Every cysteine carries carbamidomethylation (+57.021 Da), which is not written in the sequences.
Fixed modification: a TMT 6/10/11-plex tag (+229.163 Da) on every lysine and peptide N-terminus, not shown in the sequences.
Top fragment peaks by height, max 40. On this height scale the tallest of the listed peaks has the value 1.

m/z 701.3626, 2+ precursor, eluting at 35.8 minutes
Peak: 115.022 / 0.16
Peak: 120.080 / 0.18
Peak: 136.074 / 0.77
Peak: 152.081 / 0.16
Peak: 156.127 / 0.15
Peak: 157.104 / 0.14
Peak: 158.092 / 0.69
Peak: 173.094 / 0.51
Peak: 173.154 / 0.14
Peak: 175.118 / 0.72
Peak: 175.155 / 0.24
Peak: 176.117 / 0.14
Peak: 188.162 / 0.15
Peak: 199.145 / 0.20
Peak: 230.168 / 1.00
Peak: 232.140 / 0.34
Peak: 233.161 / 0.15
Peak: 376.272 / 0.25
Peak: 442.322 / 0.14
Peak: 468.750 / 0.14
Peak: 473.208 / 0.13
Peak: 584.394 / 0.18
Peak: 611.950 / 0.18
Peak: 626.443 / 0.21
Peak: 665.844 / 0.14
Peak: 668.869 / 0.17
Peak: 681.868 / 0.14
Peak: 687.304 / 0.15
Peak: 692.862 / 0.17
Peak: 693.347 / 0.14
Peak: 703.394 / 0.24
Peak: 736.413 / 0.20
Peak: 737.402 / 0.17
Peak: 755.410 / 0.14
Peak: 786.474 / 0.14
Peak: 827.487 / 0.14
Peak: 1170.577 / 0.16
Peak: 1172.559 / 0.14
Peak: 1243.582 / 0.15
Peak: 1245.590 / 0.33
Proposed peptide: LETYFSAEGR (confidence 0.90)
Modified residues: only the fixed ones | Elemental formula: C60[13C]4H97N14[15N]O20 | Theoretical neutral mass: 1400.7139 Da | Precursor mass error: -2.3 ppm | Explained intensity: 43% | Bond coverage: 3 of 9 | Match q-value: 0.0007 | Order not fixed by the main ion series: L1-Y4, F5-E8
Marked peaks:
intact tag	230.168
Imm-Y	136.074
y1	175.118
y1-NH3	158.092
y2	232.140
b4	736.413
Imm-F	120.080
parent-NH3++	692.862
b8	1170.577

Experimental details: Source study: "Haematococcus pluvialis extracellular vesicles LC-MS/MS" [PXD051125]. Experimental condition: organism: Haematococcus pluvialis; material: extracellular vesicles from culture medium; treatment: high light (350 µmol/m2/s) and sodium acetate (45 mM) stress; extract: exosome protein extraction kit, tryptic peptides; method: TMT labelling, HPLC fractionation, LC-MS/MS. Proteins were subjected to digestion with trypsin.